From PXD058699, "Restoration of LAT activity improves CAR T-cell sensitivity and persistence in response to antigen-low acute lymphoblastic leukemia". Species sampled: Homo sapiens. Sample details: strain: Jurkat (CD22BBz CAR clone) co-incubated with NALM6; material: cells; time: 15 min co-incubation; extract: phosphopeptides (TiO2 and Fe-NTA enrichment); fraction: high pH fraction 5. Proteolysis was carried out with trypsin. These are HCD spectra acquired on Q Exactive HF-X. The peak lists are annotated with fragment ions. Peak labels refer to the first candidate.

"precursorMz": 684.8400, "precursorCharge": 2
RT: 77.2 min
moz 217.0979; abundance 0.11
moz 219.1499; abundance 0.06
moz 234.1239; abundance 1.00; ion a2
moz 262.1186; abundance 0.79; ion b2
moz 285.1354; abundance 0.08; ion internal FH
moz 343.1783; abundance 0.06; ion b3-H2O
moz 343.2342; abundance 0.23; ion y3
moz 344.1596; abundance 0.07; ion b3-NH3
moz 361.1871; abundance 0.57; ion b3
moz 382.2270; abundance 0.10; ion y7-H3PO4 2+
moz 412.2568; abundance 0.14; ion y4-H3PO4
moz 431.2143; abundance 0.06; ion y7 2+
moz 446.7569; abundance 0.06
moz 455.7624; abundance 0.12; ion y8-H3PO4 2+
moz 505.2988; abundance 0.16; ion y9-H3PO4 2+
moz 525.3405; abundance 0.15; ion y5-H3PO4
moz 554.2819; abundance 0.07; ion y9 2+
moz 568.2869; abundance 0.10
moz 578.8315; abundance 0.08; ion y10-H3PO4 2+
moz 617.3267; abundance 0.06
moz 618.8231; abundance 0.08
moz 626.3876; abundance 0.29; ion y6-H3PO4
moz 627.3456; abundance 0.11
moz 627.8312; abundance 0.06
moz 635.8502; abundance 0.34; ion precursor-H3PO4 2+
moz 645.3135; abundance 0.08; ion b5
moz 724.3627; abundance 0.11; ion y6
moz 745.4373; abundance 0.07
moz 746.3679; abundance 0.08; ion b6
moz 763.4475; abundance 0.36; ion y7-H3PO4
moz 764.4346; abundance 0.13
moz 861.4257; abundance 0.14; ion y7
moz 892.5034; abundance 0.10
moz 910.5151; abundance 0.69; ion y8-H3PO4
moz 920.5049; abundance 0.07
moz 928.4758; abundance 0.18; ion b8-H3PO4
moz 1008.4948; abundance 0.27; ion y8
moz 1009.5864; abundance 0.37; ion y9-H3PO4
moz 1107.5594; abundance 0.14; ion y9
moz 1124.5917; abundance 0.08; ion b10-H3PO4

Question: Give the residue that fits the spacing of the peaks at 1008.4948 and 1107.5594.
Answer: Gap 99.0646: valine (V), residue mass 99.0684.

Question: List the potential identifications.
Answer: NFVFHTLS(ph)PVK [secure]

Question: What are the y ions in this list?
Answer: y3, y6, y7, y8 and y9.

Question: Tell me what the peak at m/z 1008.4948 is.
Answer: You are looking at y8 at m/z 1008.4948, which corresponds to the last 8 residues (FHTLSPVK), charge 1+.